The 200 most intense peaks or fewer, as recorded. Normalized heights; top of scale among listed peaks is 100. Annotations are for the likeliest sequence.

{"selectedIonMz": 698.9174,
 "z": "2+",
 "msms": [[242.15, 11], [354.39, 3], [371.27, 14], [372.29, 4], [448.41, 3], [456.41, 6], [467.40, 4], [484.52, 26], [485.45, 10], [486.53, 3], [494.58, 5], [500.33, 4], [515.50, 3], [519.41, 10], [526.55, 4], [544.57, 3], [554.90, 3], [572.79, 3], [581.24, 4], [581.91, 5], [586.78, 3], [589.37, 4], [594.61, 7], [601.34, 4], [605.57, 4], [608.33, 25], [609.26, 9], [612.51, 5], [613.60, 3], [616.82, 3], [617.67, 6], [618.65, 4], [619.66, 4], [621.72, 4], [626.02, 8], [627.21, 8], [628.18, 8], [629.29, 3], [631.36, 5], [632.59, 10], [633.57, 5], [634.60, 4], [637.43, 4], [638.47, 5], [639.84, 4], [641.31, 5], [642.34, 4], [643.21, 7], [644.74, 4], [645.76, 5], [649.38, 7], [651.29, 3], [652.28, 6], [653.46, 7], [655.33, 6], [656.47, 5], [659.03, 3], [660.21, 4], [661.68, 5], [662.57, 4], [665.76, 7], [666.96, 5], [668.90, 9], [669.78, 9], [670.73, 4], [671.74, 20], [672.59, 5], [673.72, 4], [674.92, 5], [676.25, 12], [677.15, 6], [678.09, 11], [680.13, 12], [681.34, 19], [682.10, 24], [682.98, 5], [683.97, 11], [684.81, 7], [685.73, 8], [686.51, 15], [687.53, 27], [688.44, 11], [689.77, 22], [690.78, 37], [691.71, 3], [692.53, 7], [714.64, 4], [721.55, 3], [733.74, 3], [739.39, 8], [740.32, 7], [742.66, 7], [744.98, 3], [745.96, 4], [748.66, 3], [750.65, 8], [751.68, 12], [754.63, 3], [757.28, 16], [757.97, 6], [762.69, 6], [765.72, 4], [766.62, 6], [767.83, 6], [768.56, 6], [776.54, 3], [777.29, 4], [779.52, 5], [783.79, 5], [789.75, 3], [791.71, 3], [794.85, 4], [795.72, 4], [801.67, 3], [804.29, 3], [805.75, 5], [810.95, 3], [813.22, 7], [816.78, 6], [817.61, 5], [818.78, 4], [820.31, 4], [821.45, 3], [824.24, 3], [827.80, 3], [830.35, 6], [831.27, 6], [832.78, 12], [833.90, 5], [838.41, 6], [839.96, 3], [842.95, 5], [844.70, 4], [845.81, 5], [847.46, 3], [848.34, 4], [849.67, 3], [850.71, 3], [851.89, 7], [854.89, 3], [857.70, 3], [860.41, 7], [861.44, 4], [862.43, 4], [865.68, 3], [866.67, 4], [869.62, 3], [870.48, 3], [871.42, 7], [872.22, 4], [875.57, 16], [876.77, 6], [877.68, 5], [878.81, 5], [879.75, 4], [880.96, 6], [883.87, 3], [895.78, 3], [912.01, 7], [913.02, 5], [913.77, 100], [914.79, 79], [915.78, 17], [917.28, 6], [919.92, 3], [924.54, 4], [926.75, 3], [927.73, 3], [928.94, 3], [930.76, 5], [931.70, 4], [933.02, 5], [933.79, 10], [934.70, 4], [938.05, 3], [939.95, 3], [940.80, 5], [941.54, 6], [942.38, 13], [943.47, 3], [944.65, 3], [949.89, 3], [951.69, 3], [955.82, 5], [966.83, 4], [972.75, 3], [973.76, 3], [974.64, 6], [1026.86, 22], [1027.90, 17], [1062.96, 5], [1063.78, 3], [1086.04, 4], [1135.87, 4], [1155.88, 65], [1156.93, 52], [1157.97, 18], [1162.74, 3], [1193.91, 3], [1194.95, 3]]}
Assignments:
* 354.39 = b3-NH3
* 371.27 = b3
* 372.29 = b3 13C
* 448.41 = y4
* 456.41 = a4
* 467.40 = b4-NH3
* 484.52 = b4
* 485.45 = b4 13C
* 519.41 = y5
* 632.59 = y6
* 633.57 = y6 13C
* 765.72 = b7
* 878.81 = b8
* 879.75 = b8 13C
* 913.77 = y9
* 1026.86 = y10
* 1027.90 = y10 13C
* 1155.88 = y11
* 1156.93 = y11 13C
* 1193.91 = b11
First choice: LQELPALLALMGK
Reliability: 0.98
Formula: C64H113N15O17S; Monoisotopic mass: 1395.8160 Da; Intensity explained: 24%; Measured neutral mass: 1395.820 Da

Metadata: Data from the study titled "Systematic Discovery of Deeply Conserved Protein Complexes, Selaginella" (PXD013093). The specimen is from Selaginella moellendorffii. The proteins had been digested by trypsin. The experiment used Orbitrap Fusion Lumos as its mass spectrometer. Fragment m/z values are accurate only to about 0.5.